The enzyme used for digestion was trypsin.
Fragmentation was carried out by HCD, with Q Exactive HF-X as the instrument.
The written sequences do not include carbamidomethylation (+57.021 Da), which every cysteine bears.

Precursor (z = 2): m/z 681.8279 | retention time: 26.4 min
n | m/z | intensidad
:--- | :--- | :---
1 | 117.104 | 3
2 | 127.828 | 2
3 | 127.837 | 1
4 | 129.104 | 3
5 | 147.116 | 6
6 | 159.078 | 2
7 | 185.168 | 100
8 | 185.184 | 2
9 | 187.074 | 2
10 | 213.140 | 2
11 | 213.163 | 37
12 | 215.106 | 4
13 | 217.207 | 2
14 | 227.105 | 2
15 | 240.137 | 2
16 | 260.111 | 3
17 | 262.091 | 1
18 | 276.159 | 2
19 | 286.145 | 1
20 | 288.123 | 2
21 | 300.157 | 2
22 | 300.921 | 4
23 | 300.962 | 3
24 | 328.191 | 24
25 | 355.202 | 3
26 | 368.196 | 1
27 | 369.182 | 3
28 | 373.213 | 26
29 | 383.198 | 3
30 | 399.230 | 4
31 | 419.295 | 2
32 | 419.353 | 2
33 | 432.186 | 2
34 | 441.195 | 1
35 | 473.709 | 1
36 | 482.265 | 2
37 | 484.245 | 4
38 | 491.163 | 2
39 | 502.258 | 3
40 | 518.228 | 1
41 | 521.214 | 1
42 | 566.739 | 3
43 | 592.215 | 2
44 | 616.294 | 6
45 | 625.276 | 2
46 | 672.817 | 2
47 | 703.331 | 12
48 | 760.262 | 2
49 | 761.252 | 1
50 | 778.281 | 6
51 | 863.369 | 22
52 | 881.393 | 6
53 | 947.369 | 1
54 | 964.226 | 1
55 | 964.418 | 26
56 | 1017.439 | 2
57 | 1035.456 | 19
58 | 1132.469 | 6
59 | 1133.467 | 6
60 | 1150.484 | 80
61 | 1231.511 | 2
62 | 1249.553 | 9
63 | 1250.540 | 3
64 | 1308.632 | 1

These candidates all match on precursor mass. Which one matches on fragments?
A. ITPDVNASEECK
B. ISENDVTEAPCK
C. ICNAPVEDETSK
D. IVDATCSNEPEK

D, namely IVDATCSNEPEK.

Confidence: 99%
Ion assignments: 129.104 [y1-H2O] | 147.116 [y1] | 159.078 [internal-DA-CO] | 185.168 [a2] | 187.074 [internal-DA] | 213.163 [b2] | 215.106 [internal-VD] | 227.105 [internal-EP] | 262.091 [internal-TC] | 276.159 [y2] | 286.145 [internal-VDA] | 288.123 [internal-DAT] | 328.191 [b3] | 355.202 [y3-H2O] | 373.213 [y3] | 399.230 [b4] | 432.186 [y7²⁺] | 473.709 [y8-H2O²⁺] | 482.265 [b5-H2O] | 484.245 [y4-H2O] | 491.163 [internal-CSNE] | 502.258 [y4] | 518.228 [y9²⁺] | 566.739 [y10-H2O²⁺] | 625.276 [y11²⁺] | 672.817 [precursor-H2O²⁺] | 703.331 [y6] | 863.369 [y7] | 964.418 [y8] | 1017.439 [y9-H2O] | 1035.456 [y9] | 1132.469 [y10-H2O] | 1133.467 [y10-NH3] | 1150.484 [y10] | 1249.553 [y11]